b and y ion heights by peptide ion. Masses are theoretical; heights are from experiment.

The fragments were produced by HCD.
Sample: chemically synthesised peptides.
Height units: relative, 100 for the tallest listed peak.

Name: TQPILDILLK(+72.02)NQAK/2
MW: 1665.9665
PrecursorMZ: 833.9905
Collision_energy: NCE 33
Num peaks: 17
147.113 27 y1
218.150 8 y2
230.114 80 b2
327.166 13 b3
346.208 7 y3
440.250 19 b4
460.251 48 y4
553.334 9 b5
660.367 56 y5
719.437 10 y12²⁺
773.452 60 y6
886.536 67 y7
999.620 41 y8
1114.647 73 y9
1227.731 100 y10
1340.815 16 y11
1437.868 96 y12

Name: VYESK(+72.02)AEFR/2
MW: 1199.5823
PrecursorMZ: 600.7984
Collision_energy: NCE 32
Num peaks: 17
175.119 70 y1
263.139 48 b2
322.187 36 y2
361.695 6 y5²⁺
392.182 9 b3
405.211 3 y6²⁺
440.208 3 b7²⁺
451.230 20 y3
469.733 1 y7²⁺
522.267 33 y4
551.264 4 y8²⁺
679.330 1 b5
722.383 10 y5
750.367 2 b6
809.415 80 y6
938.458 100 y7
1101.521 31 y8

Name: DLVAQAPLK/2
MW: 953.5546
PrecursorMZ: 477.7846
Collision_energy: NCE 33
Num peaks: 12
147.113 19 y1
229.118 76 b2
260.197 7 y2
328.187 9 b3
357.250 93 y3
363.729 1 y7²⁺
399.224 2 b4
428.287 37 y4
556.345 18 y5
598.320 1 b6
627.382 100 y6
726.451 77 y7

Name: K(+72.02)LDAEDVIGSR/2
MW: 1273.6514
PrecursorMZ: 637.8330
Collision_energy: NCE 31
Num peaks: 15
175.119 24 y1
314.207 26 b2
319.172 27 y3
429.234 34 b3
432.257 10 y4
500.271 8 b4
531.325 20 y5
550.777 3 b10²⁺
629.314 23 b5
646.352 21 y6
744.341 4 b6
775.394 14 y7
846.432 45 y8
961.458 100 y9
1074.543 60 y10

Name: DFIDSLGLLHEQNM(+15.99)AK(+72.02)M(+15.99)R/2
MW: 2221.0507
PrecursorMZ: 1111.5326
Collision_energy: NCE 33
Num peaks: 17
175.119 63 y1
263.103 100 b2
322.154 9 y2
376.187 57 b3
491.214 36 b4
578.246 44 b5
624.777 15 y9²⁺
691.330 11 b6
748.351 95 b7
766.371 23 y12²⁺
861.435 41 b8
866.429 11 y14²⁺
982.444 15 y7
1240.621 32 b11
1248.546 31 y9
1361.630 12 y10
1531.736 11 y12

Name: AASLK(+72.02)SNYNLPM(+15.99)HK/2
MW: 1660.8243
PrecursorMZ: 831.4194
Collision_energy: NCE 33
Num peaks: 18
143.081 17 b2
147.113 5 y1
230.114 38 b3
284.172 26 y2
343.198 11 b4
431.207 22 y3
528.260 100 y4
543.314 8 b5
641.344 14 y5
660.324 3 y10²⁺
716.866 3 y11²⁺
755.387 14 y6
760.382 3 y12²⁺
918.450 14 y7
1032.493 17 y8
1119.525 60 y9
1134.579 5 b10
1319.641 19 y10

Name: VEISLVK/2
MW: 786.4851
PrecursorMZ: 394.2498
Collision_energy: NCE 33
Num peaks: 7
147.113 66 y1
229.118 9 b2
246.181 100 y2
342.202 13 b3
359.265 20 y3
429.234 26 b4
559.381 91 y5